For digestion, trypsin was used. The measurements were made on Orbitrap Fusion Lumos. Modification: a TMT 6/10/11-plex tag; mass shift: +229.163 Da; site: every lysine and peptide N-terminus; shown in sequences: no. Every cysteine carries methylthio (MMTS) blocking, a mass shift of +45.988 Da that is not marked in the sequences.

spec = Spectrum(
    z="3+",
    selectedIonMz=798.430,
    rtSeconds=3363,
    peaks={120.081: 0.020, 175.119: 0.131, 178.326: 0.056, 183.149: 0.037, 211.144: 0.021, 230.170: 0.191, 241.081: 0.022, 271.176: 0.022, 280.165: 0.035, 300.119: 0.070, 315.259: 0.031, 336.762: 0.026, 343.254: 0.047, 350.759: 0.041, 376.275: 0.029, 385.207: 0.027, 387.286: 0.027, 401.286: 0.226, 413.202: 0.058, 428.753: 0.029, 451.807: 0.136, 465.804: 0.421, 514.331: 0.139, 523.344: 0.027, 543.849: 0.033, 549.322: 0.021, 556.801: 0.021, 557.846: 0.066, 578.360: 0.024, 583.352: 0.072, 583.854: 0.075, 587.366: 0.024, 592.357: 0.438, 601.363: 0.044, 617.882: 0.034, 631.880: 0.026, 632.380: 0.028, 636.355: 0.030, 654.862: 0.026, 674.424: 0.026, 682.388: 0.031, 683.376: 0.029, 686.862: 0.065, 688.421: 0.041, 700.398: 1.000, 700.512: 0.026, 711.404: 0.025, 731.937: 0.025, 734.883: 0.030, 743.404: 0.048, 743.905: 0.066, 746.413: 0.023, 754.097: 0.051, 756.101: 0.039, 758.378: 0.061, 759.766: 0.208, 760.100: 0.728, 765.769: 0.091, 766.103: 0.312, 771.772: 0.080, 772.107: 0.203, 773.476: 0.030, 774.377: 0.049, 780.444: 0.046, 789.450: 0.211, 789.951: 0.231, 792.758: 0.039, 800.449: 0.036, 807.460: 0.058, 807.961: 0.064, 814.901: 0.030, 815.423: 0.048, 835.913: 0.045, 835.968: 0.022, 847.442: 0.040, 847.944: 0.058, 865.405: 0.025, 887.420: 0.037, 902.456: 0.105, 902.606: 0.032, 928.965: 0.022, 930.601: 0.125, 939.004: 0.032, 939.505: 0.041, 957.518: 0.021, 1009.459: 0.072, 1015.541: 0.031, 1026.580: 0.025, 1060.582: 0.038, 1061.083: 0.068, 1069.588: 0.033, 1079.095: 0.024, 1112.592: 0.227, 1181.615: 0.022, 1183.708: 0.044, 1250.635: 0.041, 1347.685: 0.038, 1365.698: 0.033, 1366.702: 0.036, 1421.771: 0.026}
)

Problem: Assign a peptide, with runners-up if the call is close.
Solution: IKTEPSS[Phospho]PLSDPSDIIR
Match probability: 98%
Other contenders: none

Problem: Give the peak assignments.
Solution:
175.12 → y1
183.15 → int. PL-CO
211.14 → int. PL
230.17 → intact tag
271.18 → y2-NH3
300.12 → int. SDP
315.26 → a1
343.25 → b1
350.76 → b2²⁺
401.29 → y3
413.20 → int. PLSD
465.80 → b4²⁺
514.33 → b5²⁺
556.80 → y10²⁺
557.85 → b6²⁺
592.36 → b7-H3PO4²⁺
682.39 → y6-H2O
683.38 → y6-NH3
700.40 → y6
700.51 → b2
746.41 → b9²⁺
765.77 → parent-H3PO4³⁺
792.76 → parent-NH3³⁺
815.42 → y7
847.44 → b11²⁺
847.94 → b11²⁺ iso1
902.46 → y8
902.61 → a4
930.60 → b4
1015.54 → y9
1112.59 → y10
1181.62 → y11-H3PO4
1183.71 → b7-H3PO4
1365.70 → y13-H3PO4
1366.70 → y13-H3PO4 iso1

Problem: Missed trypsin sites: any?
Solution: The number of missed sites is 1: after K2.

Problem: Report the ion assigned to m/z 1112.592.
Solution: The ion y10 gives the peak at m/z 1112.592; it corresponds to the last 10 residues (PLSDPSDIIR), charge 1+.